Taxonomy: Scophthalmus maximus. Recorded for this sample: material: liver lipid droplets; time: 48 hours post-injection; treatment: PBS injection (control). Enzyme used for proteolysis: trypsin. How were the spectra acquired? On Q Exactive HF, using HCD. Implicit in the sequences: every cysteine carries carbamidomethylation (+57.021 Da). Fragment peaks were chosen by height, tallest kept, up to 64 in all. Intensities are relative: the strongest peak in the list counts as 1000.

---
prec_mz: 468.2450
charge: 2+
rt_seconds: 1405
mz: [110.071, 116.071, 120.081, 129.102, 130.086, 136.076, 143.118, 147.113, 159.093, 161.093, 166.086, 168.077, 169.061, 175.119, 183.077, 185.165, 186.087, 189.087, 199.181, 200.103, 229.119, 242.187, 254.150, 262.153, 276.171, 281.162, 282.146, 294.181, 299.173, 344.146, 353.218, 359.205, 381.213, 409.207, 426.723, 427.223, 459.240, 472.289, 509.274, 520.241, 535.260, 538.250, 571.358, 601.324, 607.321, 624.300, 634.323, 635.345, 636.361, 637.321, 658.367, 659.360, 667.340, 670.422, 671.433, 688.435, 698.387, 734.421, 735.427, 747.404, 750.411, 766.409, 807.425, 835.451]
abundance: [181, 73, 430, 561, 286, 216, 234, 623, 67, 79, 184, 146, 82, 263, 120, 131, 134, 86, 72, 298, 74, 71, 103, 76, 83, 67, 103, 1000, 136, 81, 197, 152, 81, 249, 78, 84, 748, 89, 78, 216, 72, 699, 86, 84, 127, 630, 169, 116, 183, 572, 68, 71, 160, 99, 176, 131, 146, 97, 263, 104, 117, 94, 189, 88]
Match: QGLVEDFK
P(correct): 99%
Could also be: none
Modifications: none
Formula: C42H66N10O14
Calculated mass: 934.4760 Da
Bonds covered: 7 of 7
Termini: one end was not made by the enzyme
Residues the ladder does not order: none
Ion assignments: 120.081: immonium F, 129.102: y1-H2O+, 130.086: y1-NH3+, 147.113: y1+, 168.077: b2-H2O+, 169.061: b2-NH3+, 186.087: b2+, 229.119: int(VE), 276.171: y2-H2O+, 281.162: b3-H2O+, 282.146: b3-NH3+, 294.181: y2+, 299.173: b3+, 344.146: int(VED), 381.213: b4-NH3+, 409.207: y3+, 459.240: precursor-H2O++, 509.274: b5-H2O+, 520.241: y4-H2O+, 538.250: y4+, 624.300: b6-H2O+, 637.321: y5+, 750.411: y6+, 807.425: y7+